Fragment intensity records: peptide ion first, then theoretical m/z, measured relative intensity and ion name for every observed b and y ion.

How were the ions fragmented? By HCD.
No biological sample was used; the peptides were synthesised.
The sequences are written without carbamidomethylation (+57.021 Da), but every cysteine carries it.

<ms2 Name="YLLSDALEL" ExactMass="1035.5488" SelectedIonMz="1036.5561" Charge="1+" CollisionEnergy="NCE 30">
<MZ>261.145 277.155 374.229 390.239 477.271 592.298 663.335 776.419 905.461</MZ>
<relInt>7 100 4 26 8 13 61 10 7</relInt>
<assignment>"y2" "b2" "y3" "b3" "b4" "b5" "b6" "b7" "b8"</assignment>
</ms2>

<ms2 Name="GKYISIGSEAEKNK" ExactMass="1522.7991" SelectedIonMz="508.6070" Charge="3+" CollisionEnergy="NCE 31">
<MZ>147.113 186.124 195.129 259.650 261.156 295.169 349.187 359.690 389.251 403.206 431.717 462.271 488.259 518.293 531.775 549.303 588.317 589.330 662.387 669.849 689.354 718.373 719.409 733.896 805.405 862.427 935.483 975.511 1062.543</MZ>
<relInt>18 76 2 2 20 15 28 7 18 17 37 18 25 21 77 19 62 47 7 100 3 17 10 2 19 64 4 13 39</relInt>
<assignment>"y1" "b2" "y3(2+)" "y4(2+)" "y2" "y5(2+)" "b3" "y6(2+)" "y3" "y7(2+)" "y8(2+)" "b4" "y9(2+)" "y4" "y10(2+)" "b5" "y11(2+)" "y5" "b6" "y12(2+)" "b13(2+)" "y6" "b7" "y13(2+)" "y7" "y8" "b9" "y9" "y10"</assignment>
</ms2>

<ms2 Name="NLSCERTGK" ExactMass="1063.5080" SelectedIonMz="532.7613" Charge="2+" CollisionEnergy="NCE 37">
<MZ>147.113 204.134 228.134 305.182 315.166 375.682 419.198 461.283 475.740 590.326 750.356 760.341 837.388 918.410 950.472</MZ>
<relInt>3 3 18 3 2 3 14 6 8 8 24 1 100 1 3</relInt>
<assignment>"y1" "y2" "b2" "y3" "b3" "y6(2+)" "y7(2+)" "y4" "y8(2+)" "y5" "y6" "b6" "y7" "b8" "y8"</assignment>
</ms2>

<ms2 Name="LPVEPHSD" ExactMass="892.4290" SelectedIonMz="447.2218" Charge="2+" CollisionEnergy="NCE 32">
<MZ>134.045 211.144 221.077 337.187 358.136 390.680 439.255 455.188 584.231 683.299 780.352</MZ>
<relInt>3 9 18 1 31 100 3 84 23 32 24</relInt>
<assignment>"y1" "b2" "y2" "b6(2+)" "y3" "y7(2+)" "b4" "y4" "y5" "y6" "y7"</assignment>
</ms2>

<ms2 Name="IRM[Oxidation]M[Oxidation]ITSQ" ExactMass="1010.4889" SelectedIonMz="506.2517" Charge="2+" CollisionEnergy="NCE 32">
<MZ>147.076 234.108 282.635 335.156 389.701 433.217 564.263 677.347 778.395 865.427</MZ>
<relInt>100 94 16 8 20 6 26 34 42 25</relInt>
<assignment>"y1" "y2" "b4(2+)" "y3" "b6(2+)" "b7(2+)" "b4" "b5" "b6" "b7"</assignment>
</ms2>

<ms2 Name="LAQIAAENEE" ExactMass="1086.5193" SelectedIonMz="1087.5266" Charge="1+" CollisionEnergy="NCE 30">
<MZ>185.128 277.103 313.187 391.146 426.271 497.308 520.189 568.345 591.226 662.263 697.388 775.347 940.473</MZ>
<relInt>19 3 100 6 18 23 3 16 4 5 9 4 5</relInt>
<assignment>"b2" "y2" "b3" "y3" "b4" "b5" "y4" "b6" "y5" "y6" "b7" "y7" "b9"</assignment>
</ms2>

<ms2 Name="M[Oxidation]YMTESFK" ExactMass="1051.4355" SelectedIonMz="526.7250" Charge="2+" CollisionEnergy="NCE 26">
<MZ>147.113 294.181 311.106 371.676 381.213 442.146 510.256 543.194 611.304 672.237 742.344 905.407</MZ>
<relInt>10 5 31 3 12 17 11 2 58 2 100 26</relInt>
<assignment>"y1" "y2" "b2" "y6(2+)" "y3" "b3" "y4" "b4" "y5" "b5" "y6" "y7"</assignment>
</ms2>

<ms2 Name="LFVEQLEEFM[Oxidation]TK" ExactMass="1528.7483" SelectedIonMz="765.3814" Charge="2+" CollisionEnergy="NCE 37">
<MZ>147.113 248.160 261.160 360.228 395.196 489.271 542.264 617.329 671.307 800.349 913.434 1041.492 1170.535 1269.603</MZ>
<relInt>6 17 100 9 19 2 15 1 8 8 6 2 3 1</relInt>
<assignment>"y1" "y2" "b2" "b3" "y3" "b4" "y4" "b5" "y5" "y6" "y7" "y8" "y9" "y10"</assignment>
</ms2>

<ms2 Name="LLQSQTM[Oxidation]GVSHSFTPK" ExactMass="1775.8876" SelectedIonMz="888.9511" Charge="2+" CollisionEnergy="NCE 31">
<MZ>147.113 227.175 244.166 345.213 355.234 579.314 711.838 716.373 767.372 775.867 803.405 832.409 959.495 1106.530 1207.578 1422.668 1533.737</MZ>
<relInt>14 14 100 36 34 14 40 10 33 32 44 10 45 38 34 26 12</relInt>
<assignment>"y1" "b2" "y2" "y3" "b3" "y5" "y13(2+)" "y6" "b14(2+)" "y14(2+)" "y7" "y15(2+)" "y9" "y10" "y11" "y13" "b14"</assignment>
</ms2>

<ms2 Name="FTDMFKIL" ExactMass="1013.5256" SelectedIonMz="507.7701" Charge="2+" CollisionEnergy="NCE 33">
<MZ>132.102 245.186 249.123 364.150 373.281 495.191 651.390 766.417 867.464 883.438</MZ>
<relInt>60 24 100 79 54 53 47 85 49 24</relInt>
<assignment>"y1" "y2" "b2" "b3" "y3" "b4" "y5" "y6" "y7" "b7"</assignment>
</ms2>

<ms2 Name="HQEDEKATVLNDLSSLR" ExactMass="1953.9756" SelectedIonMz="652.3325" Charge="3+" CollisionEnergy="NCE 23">
<MZ>175.119 266.125 375.235 395.167 419.688 459.256 462.267 470.212 510.194 519.746 575.351 576.288 633.310 639.237 690.378 690.823 723.402 747.365 767.332 780.915 804.421 838.369 845.436 909.466 917.505 1016.573 1117.621 1188.658</MZ>
<relInt>11 29 10 3 18 4 26 27 31 56 35 45 18 20 35 48 40 15 10 10 100 8 63 62 85 21 15 5</relInt>
<assignment>"y1" "b2" "y3" "b3" "b7(2+)" "y8(2+)" "y4" "b8(2+)" "b4" "b9(2+)" "y5" "b10(2+)" "b11(2+)" "b5" "y6" "b12(2+)" "y13(2+)" "b13(2+)" "b6" "y14(2+)" "y7" "b7" "y15(2+)" "y16(2+)" "y8" "y9" "y10" "y11"</assignment>
</ms2>

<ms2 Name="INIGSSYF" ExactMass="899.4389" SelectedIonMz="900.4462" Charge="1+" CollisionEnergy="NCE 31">
<MZ>166.086 228.134 329.150 341.218 398.240 416.182 485.272 560.235 572.304 673.319 735.367</MZ>
<relInt>2 100 24 9 8 3 5 4 2 11 3</relInt>
<assignment>"y1" "b2" "y2" "b3" "b4" "y3" "b5" "y5" "b6" "y6" "b7"</assignment>
</ms2>

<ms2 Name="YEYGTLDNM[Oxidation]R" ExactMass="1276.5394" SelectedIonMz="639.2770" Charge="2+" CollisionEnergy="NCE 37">
<MZ>175.119 293.113 332.658 436.197 456.177 551.224 664.308 765.356 822.377 985.441 1114.483</MZ>
<relInt>20 100 3 32 1 38 26 14 41 26 3</relInt>
<assignment>"y1" "b2" "y5(2+)" "y3" "b3" "y4" "y5" "y6" "y7" "y8" "y9"</assignment>
</ms2>